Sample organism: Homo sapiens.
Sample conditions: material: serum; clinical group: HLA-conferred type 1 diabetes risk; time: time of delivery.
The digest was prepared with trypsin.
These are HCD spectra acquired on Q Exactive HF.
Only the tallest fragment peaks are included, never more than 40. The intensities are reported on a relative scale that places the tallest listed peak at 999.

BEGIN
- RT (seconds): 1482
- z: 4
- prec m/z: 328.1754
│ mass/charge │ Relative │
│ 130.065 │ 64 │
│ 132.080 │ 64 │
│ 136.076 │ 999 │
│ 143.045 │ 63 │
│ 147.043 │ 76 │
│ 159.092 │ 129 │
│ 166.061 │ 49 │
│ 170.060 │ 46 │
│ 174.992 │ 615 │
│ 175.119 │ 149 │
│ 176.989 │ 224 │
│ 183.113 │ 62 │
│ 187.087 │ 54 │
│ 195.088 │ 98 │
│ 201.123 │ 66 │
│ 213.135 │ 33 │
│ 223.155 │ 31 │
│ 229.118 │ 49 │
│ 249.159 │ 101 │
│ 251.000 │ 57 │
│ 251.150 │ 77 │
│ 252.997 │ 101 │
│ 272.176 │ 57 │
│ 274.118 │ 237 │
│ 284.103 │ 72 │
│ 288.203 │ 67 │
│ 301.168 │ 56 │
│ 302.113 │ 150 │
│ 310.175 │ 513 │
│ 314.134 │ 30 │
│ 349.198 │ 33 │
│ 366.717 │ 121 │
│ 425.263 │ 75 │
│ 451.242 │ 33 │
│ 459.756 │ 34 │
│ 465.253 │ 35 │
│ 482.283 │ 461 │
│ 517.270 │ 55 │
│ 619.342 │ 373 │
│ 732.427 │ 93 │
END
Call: YLDWIHGHIR
ID confidence: 0.99
Molecular formula: C62H88N18O14
Theoretical neutral mass: 1308.6727 Da
Precursor mass error: -0.2 ppm
Backbone bonds with an ion: 8 of 9
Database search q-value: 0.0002
Taxon: Homo sapiens
Residues whose order the peaks leave open: Y1-L2
Peak labels: immonium Y 136.076, immonium W 159.092, y1 175.119, int. HG 195.088, int. LD-CO 201.123, y3++ 213.135, int. IH-CO 223.155, int. LD 229.118, a2 249.159, int. IH 251.150, int. DW-CO 274.118, y2 288.203, int. DW 302.113, y5++ 310.175, y6++ 366.717, y3 425.263, y7-NH3++ 451.242, y7++ 459.756, y4-NH3 465.253, y4 482.283, y8++ 517.270, y5 619.342, y6 732.427